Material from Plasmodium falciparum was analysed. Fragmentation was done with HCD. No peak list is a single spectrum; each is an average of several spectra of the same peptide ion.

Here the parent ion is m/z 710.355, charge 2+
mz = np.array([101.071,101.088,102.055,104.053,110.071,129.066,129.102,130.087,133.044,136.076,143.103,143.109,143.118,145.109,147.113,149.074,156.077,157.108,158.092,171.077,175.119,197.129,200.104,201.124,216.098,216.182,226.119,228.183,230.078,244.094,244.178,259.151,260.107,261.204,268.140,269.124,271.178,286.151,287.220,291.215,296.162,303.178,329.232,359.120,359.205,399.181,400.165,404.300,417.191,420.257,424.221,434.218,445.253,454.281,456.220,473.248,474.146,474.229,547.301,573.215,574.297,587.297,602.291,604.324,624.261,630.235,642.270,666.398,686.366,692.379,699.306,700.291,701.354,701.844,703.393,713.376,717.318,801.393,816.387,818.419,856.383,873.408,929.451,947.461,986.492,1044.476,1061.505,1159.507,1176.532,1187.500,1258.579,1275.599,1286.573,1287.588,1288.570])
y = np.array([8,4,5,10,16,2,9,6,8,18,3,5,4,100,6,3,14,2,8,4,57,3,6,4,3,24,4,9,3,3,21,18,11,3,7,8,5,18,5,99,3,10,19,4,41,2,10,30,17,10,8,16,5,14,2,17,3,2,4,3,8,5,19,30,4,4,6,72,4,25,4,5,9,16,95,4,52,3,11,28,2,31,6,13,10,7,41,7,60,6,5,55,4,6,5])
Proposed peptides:
1. [iTRAQ4plex]-VDNEDVGIMQR (prob. 99%)
Modifications: an iTRAQ 4-plex tag on the N-terminus
Bond coverage: 10 of 10
Protein match: V-type proton ATPase catalytic subunit A (vapA, Q76NM6)
Protein positions: 292-302
Ions assigned:
175.12 y1
303.18 y2
434.22 y3
547.30 y4
604.32 y5
703.39 y6
818.42 y7
947.46 y8
474.23 y8^2+
1061.51 y9
1176.53 y10
244.18 b1
359.21 b2
473.25 b3
602.29 b4
717.32 b5
816.39 b6
873.41 b7
986.49 b8
157.11 y1-H2O
158.09 y1-NH3
286.15 y2-NH3
417.19 y3-NH3
587.30 y5-NH3
686.37 y6-NH3
801.39 y7-NH3
929.45 y8-H2O
1044.48 y9-NH3
1159.51 y10-NH3
456.22 b3-NH3
699.31 b5-H2O
700.29 b5-NH3
856.38 b7-NH3
216.18 a1
445.25 a3
574.30 a4
701.35 prec-H2O^2+
701.84 prec-NH3^2+
216.10 internal NE-CO
230.08 internal DN
244.09 internal NE
260.11 internal MQ
359.12 internal DNE
474.15 internal DNED
101.07 immonium Q
102.06 immonium E
104.05 immonium M
145.11 cleaved tag